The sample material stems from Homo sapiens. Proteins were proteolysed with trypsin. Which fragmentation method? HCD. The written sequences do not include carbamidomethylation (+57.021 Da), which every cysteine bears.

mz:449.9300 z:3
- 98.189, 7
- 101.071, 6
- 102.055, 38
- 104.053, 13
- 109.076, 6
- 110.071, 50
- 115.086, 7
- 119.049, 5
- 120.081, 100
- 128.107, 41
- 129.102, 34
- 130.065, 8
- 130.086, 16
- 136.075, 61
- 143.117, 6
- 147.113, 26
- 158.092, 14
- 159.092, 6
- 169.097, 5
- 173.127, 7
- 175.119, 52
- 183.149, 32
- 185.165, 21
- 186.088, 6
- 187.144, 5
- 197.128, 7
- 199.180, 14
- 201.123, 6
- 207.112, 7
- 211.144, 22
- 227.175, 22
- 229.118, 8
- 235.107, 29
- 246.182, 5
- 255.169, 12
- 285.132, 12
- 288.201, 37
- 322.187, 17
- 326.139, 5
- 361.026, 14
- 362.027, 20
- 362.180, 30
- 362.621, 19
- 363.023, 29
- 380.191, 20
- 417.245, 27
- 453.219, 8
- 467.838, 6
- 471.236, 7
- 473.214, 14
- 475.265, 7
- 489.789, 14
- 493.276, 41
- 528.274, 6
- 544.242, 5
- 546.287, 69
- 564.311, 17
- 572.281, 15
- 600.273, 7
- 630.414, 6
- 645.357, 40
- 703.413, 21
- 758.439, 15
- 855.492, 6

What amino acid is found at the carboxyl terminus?
R, that is, arginine.

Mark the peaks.
175.119: y1 +R; 288.201: y2 +L; 417.245: y3 +E; 546.287: y4 +E; 645.357: y5 +V; 758.439: y6 +L; 855.492: y7 +P; 380.191: b3 +[Acetyl]-ISH; 493.276: b4 +L; 703.413: b6 +PL; 158.092: y1-NH3; 528.274: y4-H2O; 362.180: b3-H2O; 475.265: b4-H2O; 128.107: a1; 102.055: Imm-E; 110.071: Imm-H

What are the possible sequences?
[Acetyl]-ISHLPLVEELR
Certainty: 90%
Close rivals: none

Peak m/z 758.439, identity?
What appears at m/z 758.439 is y6, namely the last 6 residues (LVEELR), charge 1+.